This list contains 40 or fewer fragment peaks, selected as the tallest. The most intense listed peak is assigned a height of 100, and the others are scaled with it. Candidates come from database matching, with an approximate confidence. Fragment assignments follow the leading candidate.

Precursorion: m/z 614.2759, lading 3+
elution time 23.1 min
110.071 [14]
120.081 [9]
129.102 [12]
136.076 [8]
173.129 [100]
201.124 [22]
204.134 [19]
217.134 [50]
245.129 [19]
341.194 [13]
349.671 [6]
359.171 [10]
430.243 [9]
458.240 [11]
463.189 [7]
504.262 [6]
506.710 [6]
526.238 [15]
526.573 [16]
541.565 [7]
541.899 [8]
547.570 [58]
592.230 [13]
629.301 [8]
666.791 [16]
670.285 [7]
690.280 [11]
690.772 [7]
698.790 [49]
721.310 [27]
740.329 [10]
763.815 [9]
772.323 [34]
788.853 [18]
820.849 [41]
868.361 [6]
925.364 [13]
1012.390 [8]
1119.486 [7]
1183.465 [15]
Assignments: 204.134 (y2) | 341.194 (y3) | 504.262 (y4) | 721.310 (y6) | 868.361 (y7) | 925.364 (y8) | 463.189 (y8^2) | 1012.390 (y9) | 506.710 (y9^2) | 1183.465 (y11) | 592.230 (y11^2) | 670.285 (y13^2) | 698.790 (y14^2) | 772.323 (y15^2) | 820.849 (y16^2) | 547.570 (y16^3) | 201.124 (b2) | 129.102 (y1-H2O) | 666.791 (y14-CH4SO^2) | 690.280 (y14-NH3^2) | 740.329 (y15-CH4SO^2) | 763.815 (y15-NH3^2) | 788.853 (y16-CH4SO^2) | 173.129 (a2) | 217.134 (PF-CO internal) | 245.129 (PF internal) | 359.171 (PFGG internal) | 458.240 (PFGGV internal) | 110.071 (imm H) | 120.081 (imm F) | 136.076 (imm Y)
Candidates: {"SLPFGGVGNSGM[Oxidation]GC[Carbamidomethyl]YHGK": 0.99}
Elemental formula: C78H117N23O25S2 | Theoretical neutral mass: 1839.8032 Da | Precursor mass error: +1.4 ppm | Matched intensity: 89% | Cleavage: one end was not made by the enzyme

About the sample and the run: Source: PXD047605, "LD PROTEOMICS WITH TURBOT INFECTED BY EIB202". organism=Scophthalmus maximus. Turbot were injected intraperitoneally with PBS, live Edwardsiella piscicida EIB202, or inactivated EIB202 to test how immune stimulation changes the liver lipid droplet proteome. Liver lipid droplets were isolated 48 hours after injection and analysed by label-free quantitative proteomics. The sample: material: liver lipid droplets; time: 48 hours post-injection; treatment: PBS injection (control). The sample was digested using trypsin. Instrument = Q Exactive HF; fragmentation = HCD.